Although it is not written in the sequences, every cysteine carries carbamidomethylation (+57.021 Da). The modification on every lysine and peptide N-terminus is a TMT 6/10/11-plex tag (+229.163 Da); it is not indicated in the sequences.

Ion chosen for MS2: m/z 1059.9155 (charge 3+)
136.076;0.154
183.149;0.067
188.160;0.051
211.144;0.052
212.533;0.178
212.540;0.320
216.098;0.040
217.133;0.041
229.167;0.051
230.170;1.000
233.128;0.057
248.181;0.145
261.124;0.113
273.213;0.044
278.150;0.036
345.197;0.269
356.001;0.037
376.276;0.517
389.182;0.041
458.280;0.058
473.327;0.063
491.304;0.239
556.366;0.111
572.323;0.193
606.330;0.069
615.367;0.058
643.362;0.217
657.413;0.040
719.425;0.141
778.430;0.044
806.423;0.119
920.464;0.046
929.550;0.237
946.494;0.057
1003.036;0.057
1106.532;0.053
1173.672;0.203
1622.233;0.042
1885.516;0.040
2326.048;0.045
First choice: DINAYNGETPTEKLPFPIIDDK, 0.99
Modifications: only the fixed ones
Chemical formula: C136[13C]12H232N29[15N]3O44
Calculated monoisotopic mass: 3176.7214 Da
Error: +1.0 ppm
Matched intensity: 69%
Backbone bonds with an ion: 13 of 21
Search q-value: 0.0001
Source protein: Peroxiredoxin-6 (Prdx6, O08709)
Organism: Mus musculus
Observed mass: 3176.725 Da
Matched peaks:
ion	m/z
intact tag	230.170
y1	376.276
b1	345.197
y2	491.304
y6	929.550
b4	643.362
y8	1173.672
b3	572.323
immonium Y	136.076
b5	806.423
y3	606.330
internal-LP-CO	183.149
b2	458.280
a4	615.367
b14++	1003.036
b13++	946.494
b8	1106.532
internal-LP	211.144
b6	920.464
a5	778.430

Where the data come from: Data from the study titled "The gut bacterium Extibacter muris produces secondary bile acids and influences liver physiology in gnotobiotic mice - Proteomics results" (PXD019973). The sample was sourced from Mus musculus. The digest was prepared with trypsin. Mass spectrometer used: Q Exactive HF.